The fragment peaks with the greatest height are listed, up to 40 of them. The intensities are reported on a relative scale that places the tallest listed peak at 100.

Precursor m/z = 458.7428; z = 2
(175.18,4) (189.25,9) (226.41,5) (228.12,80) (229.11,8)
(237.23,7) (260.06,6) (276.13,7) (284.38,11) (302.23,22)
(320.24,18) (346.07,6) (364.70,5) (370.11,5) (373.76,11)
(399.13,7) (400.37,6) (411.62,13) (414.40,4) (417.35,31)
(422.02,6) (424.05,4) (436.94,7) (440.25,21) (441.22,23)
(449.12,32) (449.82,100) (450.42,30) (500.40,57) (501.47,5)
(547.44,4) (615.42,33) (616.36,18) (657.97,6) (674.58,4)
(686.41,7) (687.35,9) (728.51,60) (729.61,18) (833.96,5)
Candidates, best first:
1. STLDPVER (confidence 0.95)
Mods: none
Calculated monoisotopic mass: 915.4662 Da
Bonds covered: 4 of 7
Protein: non-chaperonin molecular chaperone ATPase (M408DRAFT_329262, A0A0C2WRM4)
Location: 316-323
Neutral mass: 915.471 Da
Fragment assignments:
(175.18,4)(y1) (189.25,9)(b2) (226.41,5)(?) (228.12,80)(?) (229.11,8)(?)
(237.23,7)(?) (260.06,6)(?) (276.13,7)(?) (284.38,11)(b3-H2O) (302.23,22)(b3)
(320.24,18)(?) (346.07,6)(?) (364.70,5)(y6++) (370.11,5)(?) (373.76,11)(?)
(399.13,7)(?) (400.37,6)(?) (411.62,13)(?) (414.40,4)(?) (417.35,31)(b4)
(422.02,6)(?) (424.05,4)(?) (436.94,7)(?) (440.25,21)(?) (441.22,23)(?)
(449.12,32)(?) (449.82,100)(p-H2O++) (450.42,30)(?) (500.40,57)(y4) (501.47,5)(y4 isotope)
(547.44,4)(?) (615.42,33)(y5) (616.36,18)(?) (657.97,6)(?) (674.58,4)(?)
(686.41,7)(?) (687.35,9)(?) (728.51,60)(y6) (729.61,18)(y6 isotope) (833.96,5)(?)

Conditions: Sample species: Serendipita vermifera MAFF 305830. Recorded for this sample: method: 2D LC-MS/MS, LTQ Orbitrap. The protease here was trypsin. MS2 resolution: low (0.5 m/z tolerance).